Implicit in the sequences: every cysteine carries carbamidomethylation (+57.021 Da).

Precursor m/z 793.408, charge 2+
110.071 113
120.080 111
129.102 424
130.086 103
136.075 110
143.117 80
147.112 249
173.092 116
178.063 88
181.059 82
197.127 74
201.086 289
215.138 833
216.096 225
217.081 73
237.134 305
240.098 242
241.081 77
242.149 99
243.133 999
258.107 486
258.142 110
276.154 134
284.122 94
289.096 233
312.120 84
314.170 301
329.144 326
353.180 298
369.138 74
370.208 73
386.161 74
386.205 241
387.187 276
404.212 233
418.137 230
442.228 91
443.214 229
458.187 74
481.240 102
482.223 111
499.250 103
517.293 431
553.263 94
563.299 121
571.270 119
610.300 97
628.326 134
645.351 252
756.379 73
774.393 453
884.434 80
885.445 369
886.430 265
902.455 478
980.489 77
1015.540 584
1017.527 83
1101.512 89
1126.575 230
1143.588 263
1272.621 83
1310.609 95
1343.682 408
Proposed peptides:
* IEAEQLQEQLQEK, probability 99%
Modifications: none
Molecular formula: C67H112N18O26
Bond coverage: 11 of 12
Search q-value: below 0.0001
Species: Mytilus edulis
Precursor neutral mass: 1584.801 Da
Order not shown by the fragments: I1-E2
Explained peaks:
m/z 129.102: y1-H2O
m/z 130.086: y1-NH3
m/z 147.112: y1
m/z 173.092: internal EA-CO
m/z 201.086: internal EA
m/z 215.138: a2
m/z 240.098: internal EQ-H2O
m/z 242.149: internal QL
m/z 243.133: b2
m/z 258.107: internal EQ
m/z 258.142: y2-H2O
m/z 276.154: y2
m/z 314.170: b3
m/z 329.144: internal AEQ
m/z 370.208: internal QLQ
m/z 386.205: y3-H2O
m/z 387.187: y3-NH3
m/z 404.212: y3
m/z 442.228: internal AEQL
m/z 443.214: b4
m/z 458.187: internal EAEQ
m/z 499.250: internal EQLQ
m/z 517.293: y4
m/z 553.263: b5-H2O
m/z 563.299: y9-H2O^2+
m/z 571.270: b5
m/z 628.326: y5-NH3
m/z 645.351: y5
m/z 756.379: y6-H2O
m/z 774.393: y6
m/z 884.434: y7-H2O
m/z 902.455: y7
m/z 1015.540: y8
m/z 1126.575: y9-NH3
m/z 1143.588: y9
m/z 1272.621: y10
m/z 1343.682: y11

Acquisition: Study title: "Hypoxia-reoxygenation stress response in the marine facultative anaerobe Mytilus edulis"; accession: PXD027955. Species: Mytilus edulis. Experimental condition: material: digestive gland mitochondria; extract: phosphoprotein enrichment; treatment: normoxic control. Proteolytic enzyme: trypsin. Spectrometer: Q Exactive.